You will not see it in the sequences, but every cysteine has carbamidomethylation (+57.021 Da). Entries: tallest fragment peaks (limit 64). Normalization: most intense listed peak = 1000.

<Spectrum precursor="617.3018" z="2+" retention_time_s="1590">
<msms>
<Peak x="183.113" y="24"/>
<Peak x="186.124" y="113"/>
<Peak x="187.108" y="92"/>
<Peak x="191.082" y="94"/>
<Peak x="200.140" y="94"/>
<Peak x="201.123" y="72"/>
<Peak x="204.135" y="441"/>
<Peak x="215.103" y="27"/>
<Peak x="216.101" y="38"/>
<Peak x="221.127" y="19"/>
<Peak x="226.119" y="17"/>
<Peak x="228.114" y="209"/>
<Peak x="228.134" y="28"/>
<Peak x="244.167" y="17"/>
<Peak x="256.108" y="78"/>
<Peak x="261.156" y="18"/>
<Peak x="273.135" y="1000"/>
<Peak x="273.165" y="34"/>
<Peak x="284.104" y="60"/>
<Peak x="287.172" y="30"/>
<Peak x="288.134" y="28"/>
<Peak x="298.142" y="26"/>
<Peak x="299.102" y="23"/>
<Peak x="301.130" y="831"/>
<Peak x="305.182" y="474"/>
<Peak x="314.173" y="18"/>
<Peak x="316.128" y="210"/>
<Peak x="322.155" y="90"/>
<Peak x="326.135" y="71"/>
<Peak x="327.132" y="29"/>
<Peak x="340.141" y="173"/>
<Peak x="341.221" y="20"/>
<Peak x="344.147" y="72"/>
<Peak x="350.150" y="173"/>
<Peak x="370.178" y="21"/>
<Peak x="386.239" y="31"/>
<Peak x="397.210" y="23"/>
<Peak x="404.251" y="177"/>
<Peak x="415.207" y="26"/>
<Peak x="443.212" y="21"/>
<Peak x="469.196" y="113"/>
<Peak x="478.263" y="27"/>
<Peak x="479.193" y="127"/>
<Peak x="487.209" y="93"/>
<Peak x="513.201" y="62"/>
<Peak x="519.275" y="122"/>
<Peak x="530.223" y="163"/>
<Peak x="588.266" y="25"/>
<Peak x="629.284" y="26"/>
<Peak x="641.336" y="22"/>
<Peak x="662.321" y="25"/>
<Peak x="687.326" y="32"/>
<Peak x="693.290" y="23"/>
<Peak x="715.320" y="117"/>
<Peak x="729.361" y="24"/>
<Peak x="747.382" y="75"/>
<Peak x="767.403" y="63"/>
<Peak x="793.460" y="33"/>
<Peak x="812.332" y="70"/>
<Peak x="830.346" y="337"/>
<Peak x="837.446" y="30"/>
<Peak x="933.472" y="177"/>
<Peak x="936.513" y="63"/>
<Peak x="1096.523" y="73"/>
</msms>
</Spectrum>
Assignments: 204.14: y2, 305.18: y3, 404.25: y4, 519.28: y5, 747.38: y7, 933.47: y8, 1096.52: y9, 301.13: b2, 487.21: b3, 715.32: b5, 830.35: b6, 186.12: y2-H2O, 187.11: y2-NH3, 287.17: y3-H2O, 386.24: y4-H2O, 469.20: b3-H2O, 812.33: b6-H2O, 273.14: a2, 687.33: a5, 183.11: int VT-H2O, 201.12: int VT, 215.10: int VD, 288.13: int WE-CO, 314.17: int VDV, 316.13: int WE, 322.16: int YW-CO, 326.14: int EVD-H2O, 344.15: int EVD, 350.15: int YW, 443.21: int EVDV, 479.19: int YWE, 530.22: int WEVD
Candidate: HYWEVDVTGK [confident]
PTMs: none
Chemical formula: C57H80N14O17
Theoretical neutral mass: 1232.5826 Da
Mass error: +5.2 ppm
Measured neutral mass: 1232.589 Da

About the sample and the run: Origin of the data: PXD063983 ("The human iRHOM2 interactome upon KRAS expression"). Species: Homo sapiens. Anti-HA immunoprecipitation from DDM RIPA lysates; on-bead urea denaturation, TCEP/chloroacetamide, LysC/trypsin digest, HLB desalting; nanoLC C18 50 cm, 60 min gradient, Q Exactive DDA top10 HCD. Experimental condition: material: cells (anti-HA immunoprecipitate); genotype: HA-iRhom2 wild type; treatment: KRAS G12V expression; medium: DMEM high glucose with 10% FBS; extract: anti-HA pull-down, on-bead tryptic digest. The protease used was trypsin. The mass spectrometer used was Q Exactive, with HCD as the fragmentation method.